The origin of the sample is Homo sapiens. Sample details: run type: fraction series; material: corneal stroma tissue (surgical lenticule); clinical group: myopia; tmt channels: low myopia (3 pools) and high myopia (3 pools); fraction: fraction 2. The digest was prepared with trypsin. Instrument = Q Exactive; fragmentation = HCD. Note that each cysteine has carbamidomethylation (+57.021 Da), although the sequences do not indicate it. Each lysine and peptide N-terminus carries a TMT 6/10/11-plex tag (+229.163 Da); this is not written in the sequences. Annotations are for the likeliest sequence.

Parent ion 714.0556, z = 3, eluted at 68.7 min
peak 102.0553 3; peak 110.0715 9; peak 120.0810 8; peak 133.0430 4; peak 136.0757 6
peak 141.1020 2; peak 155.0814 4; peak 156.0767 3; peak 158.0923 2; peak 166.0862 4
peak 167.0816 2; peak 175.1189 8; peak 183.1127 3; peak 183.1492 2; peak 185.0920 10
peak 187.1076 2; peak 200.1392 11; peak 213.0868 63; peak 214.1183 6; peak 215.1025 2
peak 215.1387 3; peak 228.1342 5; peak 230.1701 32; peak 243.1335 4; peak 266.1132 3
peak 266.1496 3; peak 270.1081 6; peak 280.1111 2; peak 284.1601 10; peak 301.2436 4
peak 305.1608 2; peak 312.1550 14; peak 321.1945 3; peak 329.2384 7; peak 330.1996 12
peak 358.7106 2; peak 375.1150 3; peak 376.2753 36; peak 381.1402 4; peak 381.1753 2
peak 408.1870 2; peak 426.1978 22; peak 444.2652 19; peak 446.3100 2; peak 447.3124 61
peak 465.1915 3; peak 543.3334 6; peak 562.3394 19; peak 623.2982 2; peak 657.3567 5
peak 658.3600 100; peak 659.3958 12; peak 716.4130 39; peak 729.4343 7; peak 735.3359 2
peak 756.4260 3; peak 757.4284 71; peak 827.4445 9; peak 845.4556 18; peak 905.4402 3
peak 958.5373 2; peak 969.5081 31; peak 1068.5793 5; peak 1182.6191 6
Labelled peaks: y1 +K at 376.2753, y2 +A at 447.3124, y3 +D at 562.3394, y4 +P at 659.3958, y4 2+ at 330.1996, y5 +G at 716.4130, y5 2+ at 358.7106, y6 +E at 845.4556, y7 +I at 958.5373, b1 +V at 329.2384, b2 +D at 444.2652, b3 +V at 543.3334, b4 +D at 658.3600, b5 +V at 757.4284, b7 +PD at 969.5081, b8 +V at 1068.5793, b9 +N at 1182.6191, y4-H2O 2+ at 321.1945, y6-H2O at 827.4445, a1 at 301.2436, a5 at 729.4343, int(GP) at 155.0814, int(PD-CO) at 185.0920, int(DV-CO) at 187.1076, int(NI-CO) at 200.1392, int(PD) at 213.0868, int(VN) at 214.1183, int(DV) at 215.1025, int(IE-CO) at 215.1387, int(NI) at 228.1342, int(IE) at 243.1335, int(GPD) at 270.1081, int(DVP) at 312.1550, int(PDVN) at 426.1978, imm(E) at 102.0553, whole tag at 230.1701
Putative peptide: VDVDVPDVNIEGPDAK (very high, 99%)
Molecular formula: C88[13C]8H156N20[15N]2O32; Error: -0.7 ppm; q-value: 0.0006; Source protein: Neuroblast differentiation-associated protein AHNAK (AHNAK, Q09666); Species: Homo sapiens; Order not fixed by the main ion series: P6-D7